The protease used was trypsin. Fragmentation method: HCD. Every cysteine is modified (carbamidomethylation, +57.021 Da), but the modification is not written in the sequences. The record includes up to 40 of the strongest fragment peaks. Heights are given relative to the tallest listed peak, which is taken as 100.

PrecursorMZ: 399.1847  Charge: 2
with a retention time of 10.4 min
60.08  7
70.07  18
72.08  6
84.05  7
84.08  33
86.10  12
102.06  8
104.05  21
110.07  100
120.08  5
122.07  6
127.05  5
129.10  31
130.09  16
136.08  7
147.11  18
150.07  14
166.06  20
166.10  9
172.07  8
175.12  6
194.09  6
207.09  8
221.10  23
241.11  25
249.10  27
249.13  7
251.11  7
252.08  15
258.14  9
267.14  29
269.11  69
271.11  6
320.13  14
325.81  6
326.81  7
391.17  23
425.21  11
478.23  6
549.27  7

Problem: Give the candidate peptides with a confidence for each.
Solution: [Gln->pyro-Glu]-QHAAMEK (almost certain, 99%)

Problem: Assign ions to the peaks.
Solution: 147.11 (y(1)); 478.23 (y(4)); 549.27 (y(5)); 249.10 (b(2)); 320.13 (b(3)); 391.17 (b(4)); 129.10 (y(1)-H2O); 130.09 (y(1)-NH3); 258.14 (y(2)-H2O); 84.05 (a(1)); 221.10 (a(2)); 84.08 (immonium K-NH3); 102.06 (immonium E); 104.05 (immonium M); 110.07 (immonium H)

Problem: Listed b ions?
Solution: b2, b3 and b4.

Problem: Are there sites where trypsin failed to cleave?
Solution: No.

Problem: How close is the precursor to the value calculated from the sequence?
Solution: m/z (calc) = 399.1842; error = +1.3 ppm.